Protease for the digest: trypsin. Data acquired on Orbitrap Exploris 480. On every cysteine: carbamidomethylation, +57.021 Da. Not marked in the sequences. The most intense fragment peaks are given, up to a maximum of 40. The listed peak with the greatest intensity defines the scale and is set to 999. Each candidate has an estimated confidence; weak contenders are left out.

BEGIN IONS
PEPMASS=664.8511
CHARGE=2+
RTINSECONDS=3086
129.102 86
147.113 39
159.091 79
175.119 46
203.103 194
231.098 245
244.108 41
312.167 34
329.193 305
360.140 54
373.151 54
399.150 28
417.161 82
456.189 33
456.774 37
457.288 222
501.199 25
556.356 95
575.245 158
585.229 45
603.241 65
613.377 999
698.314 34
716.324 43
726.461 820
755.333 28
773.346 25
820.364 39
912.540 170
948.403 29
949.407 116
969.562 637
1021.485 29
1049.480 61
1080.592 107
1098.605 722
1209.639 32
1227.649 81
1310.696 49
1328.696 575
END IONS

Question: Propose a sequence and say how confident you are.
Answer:
- TEEGWLGVKPGR: confident

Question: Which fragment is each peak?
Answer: [(159.091, "immonium W"), (175.119, "y1"), (203.103, "a2"), (231.098, "b2"), (244.108, "int GW"), (312.167, "y3-NH3"), (329.193, "y3"), (360.140, "b3"), (373.151, "int EGW"), (399.150, "b4-H2O"), (417.161, "b4"), (456.774, "y8 2+"), (457.288, "y4"), (556.356, "y5"), (575.245, "a5"), (585.229, "b5-H2O"), (603.241, "b5"), (613.377, "y6"), (698.314, "b6-H2O"), (716.324, "b6"), (726.461, "y7"), (755.333, "b7-H2O"), (773.346, "b7"), (912.540, "y8"), (969.562, "y9"), (1080.592, "y10-H2O"), (1098.605, "y10"), (1209.639, "y11-H2O"), (1227.649, "y11"), (1328.696, "precursor")]

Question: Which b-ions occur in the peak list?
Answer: b2, b3, b4, b5, b6 and b7.

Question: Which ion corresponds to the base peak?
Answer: The peak at m/z 613.377 is the ion y6, which here means the last 6 residues (GVKPGR), charge 1+.

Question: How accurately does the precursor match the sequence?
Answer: -0.6 ppm, based on a calculated m/z of 664.8515.

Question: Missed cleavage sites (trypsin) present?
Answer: None.